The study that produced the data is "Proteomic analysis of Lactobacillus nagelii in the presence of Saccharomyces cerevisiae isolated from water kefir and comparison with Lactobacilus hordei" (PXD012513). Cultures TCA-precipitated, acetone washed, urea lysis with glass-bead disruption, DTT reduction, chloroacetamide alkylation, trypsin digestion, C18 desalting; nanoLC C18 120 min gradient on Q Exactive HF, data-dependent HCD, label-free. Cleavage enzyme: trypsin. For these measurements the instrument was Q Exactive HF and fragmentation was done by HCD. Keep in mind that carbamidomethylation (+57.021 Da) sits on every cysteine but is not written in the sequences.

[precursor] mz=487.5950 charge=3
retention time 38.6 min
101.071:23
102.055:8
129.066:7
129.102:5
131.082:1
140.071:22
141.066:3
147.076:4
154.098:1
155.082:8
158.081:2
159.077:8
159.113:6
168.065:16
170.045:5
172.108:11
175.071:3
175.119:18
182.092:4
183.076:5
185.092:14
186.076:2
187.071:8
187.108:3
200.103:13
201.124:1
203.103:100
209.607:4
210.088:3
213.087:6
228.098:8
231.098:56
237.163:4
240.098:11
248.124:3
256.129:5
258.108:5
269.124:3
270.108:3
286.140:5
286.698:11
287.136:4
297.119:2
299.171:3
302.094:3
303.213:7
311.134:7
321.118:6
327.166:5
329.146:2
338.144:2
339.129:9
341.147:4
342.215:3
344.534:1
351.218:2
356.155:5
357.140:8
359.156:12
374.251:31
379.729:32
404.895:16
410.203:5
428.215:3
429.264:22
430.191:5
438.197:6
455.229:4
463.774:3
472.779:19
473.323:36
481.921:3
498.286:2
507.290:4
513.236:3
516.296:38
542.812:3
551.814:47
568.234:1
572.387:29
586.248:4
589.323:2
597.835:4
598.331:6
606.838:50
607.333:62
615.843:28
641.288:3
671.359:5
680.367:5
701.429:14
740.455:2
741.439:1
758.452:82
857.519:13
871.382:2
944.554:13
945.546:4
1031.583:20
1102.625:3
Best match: TEQASSVGEVVAKR
P(correct): 99%
Modifications: none
Calculated mass: 1459.7631 Da
Share of listed intensity explained: 80%
Backbone bonds with an ion: 13 of 13
Observed mass: 1459.763 Da
Residues whose order the peaks leave open: none
Peaks accounted for:
175.119	y1
303.213	y2
374.251	y3
473.323	y4
237.163	y4++
572.387	y5
286.698	y5++
701.429	y6
351.218	y6++
758.452	y7
379.729	y7++
857.519	y8
429.264	y8++
944.554	y9
472.779	y9++
1031.583	y10
516.296	y10++
1102.625	y11
551.814	y11++
615.843	y12++
680.367	y13++
231.098	b2
359.156	b3
430.191	b4
342.215	y6-H2O++
463.774	y9-H2O++
507.290	y10-H2O++
542.812	y11-H2O++
606.838	y12-H2O++
607.333	y12-NH3++
671.359	y13-H2O++
213.087	b2-H2O
341.147	b3-H2O
586.248	b6-H2O
871.382	b9-H2O
203.103	a2
481.921	precursor-NH3+++
131.082	int(AS-CO)
141.066	int(AS-H2O)
147.076	int(SS-CO)
159.077	int(AS)
159.113	int(SV-CO)
172.108	int(QA-CO)
175.071	int(SS)
187.071	int(GE)
187.108	int(SV)
200.103	int(QA)
240.098	int(EQ-H2O)
258.108	int(EQ)
269.124	int(QAS-H2O)
286.140	int(VGE)
287.136	int(QAS)
311.134	int(EQA-H2O)
329.146	int(EQA)
101.071	Q immonium
102.055	E immonium